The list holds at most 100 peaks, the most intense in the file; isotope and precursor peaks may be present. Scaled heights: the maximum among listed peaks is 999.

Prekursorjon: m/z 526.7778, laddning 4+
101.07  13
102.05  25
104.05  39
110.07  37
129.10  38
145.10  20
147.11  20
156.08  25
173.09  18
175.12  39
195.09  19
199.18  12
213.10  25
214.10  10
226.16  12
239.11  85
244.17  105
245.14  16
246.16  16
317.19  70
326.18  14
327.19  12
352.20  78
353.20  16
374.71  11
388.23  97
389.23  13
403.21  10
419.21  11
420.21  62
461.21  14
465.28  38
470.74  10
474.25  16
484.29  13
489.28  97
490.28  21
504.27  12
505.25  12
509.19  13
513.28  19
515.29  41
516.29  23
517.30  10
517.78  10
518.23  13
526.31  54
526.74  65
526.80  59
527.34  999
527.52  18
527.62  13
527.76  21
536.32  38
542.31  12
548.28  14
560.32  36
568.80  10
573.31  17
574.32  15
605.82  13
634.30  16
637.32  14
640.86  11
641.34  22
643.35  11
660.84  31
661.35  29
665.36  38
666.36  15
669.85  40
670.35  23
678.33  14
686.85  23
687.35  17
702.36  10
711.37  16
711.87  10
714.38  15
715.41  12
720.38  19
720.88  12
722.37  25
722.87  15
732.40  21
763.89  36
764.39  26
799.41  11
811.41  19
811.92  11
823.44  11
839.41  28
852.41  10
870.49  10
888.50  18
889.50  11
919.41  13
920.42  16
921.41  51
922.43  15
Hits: {"THLIAETGAGQHGVATATAAAR": 0.99}
Calculated monoisotopic mass: 2103.0821 Da
Intensity explained: 40%
Bond coverage: 19 of 21
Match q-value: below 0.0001
Observed mass: 2103.082 Da
Interpreted peaks: 101.07 = Imm-Q; 102.05 = Imm-E; 110.07 = Imm-H; 145.10 = int AT-CO; 173.09 = int AT; 175.12 = y1+; 195.09 = int HG; 239.11 = b2+; 245.14 = y5++; 246.16 = y2+; 317.19 = y3+; 352.20 = b3+; 353.20 = b3+ 13C; 374.71 = b7-H2O++; 388.23 = y4+; 389.23 = y4+ 13C; 403.21 = b8-H2O++; 465.28 = b4+; 489.28 = y5+; 490.28 = y5+ 13C; 504.27 = y11-H2O++; 513.28 = y11++; 536.32 = b5+; 542.31 = y6-H2O+; 560.32 = y6+; 568.80 = y12-NH3++; 605.82 = y13++; 637.32 = b13++; 641.34 = y14++; 643.35 = y7-H2O+; 660.84 = y15-H2O++; 665.36 = b6+; 666.36 = b6+ 13C; 669.85 = y15++; 670.35 = y15++ 13C; 678.33 = b14-NH3++; 686.85 = b14++; 687.35 = b14++ 13C; 711.37 = y16-H2O++; 711.87 = y16-H2O++ 13C; 720.38 = y16++; 720.88 = y16++ 13C; 722.37 = b15++; 722.87 = b15++ 13C; 732.40 = y8+; 763.89 = b16-H2O++; 764.39 = b16-H2O++ 13C; 799.41 = b17-H2O++; 811.41 = y18-H2O++; 823.44 = b8+; 870.49 = y10-H2O+; 888.50 = y10+; 889.50 = y10+ 13C

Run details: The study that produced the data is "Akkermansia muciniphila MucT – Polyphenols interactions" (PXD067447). The sample material stems from Akkermansia muciniphila ATCC BAA-835. Experimental condition: strain: MucT (ATCC BAA-835); material: cells; medium: basal medium; treatment: vehicle control; time: 21 h. Protease for the digest: trypsin. The instrument was Orbitrap Exploris 480, and the fragmentation method was HCD.